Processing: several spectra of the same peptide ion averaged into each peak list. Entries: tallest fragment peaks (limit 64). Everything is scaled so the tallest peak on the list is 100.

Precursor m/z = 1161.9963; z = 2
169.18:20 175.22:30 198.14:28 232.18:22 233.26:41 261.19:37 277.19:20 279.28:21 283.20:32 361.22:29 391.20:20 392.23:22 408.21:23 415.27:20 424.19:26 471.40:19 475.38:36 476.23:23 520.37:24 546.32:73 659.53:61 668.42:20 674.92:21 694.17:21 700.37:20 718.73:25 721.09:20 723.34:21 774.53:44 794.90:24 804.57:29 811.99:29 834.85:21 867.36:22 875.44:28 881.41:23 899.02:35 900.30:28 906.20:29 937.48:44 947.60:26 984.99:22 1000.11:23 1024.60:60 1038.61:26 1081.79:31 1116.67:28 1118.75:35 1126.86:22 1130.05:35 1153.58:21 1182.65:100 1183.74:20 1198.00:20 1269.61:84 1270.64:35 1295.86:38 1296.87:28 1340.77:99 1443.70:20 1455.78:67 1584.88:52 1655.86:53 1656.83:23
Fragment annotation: {"175.22": "y1+", "232.18": "y2+", "361.22": "y3+", "475.38": "y4+", "546.32": "y5+", "659.53": "y6+", "774.53": "y7+", "937.48": "y8+", "1024.60": "y9+", "1182.65": "y11+", "1269.61": "y12+", "1340.77": "y13+", "1455.78": "y14+", "1584.88": "y15+", "1655.86": "y16+", "261.19": "b2+", "408.21": "b3+", "668.42": "b5+", "233.26": "a2+", "1183.74": "y11+ isotope", "1270.64": "y12+ isotope", "1656.83": "y16+ isotope"}
Proposed sequence: FIM[+15.9949]MEAEDASSASYDIANEGR
Chance of being right: 70%
Runners-up: FIMM[+15.9949]EAEDASSASYDIANEGR (prob. 30%)

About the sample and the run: The origin of the sample is Zea mays. Fragmentation | HCD. Low-resolution MS/MS; allow 0.5 m/z on fragment masses.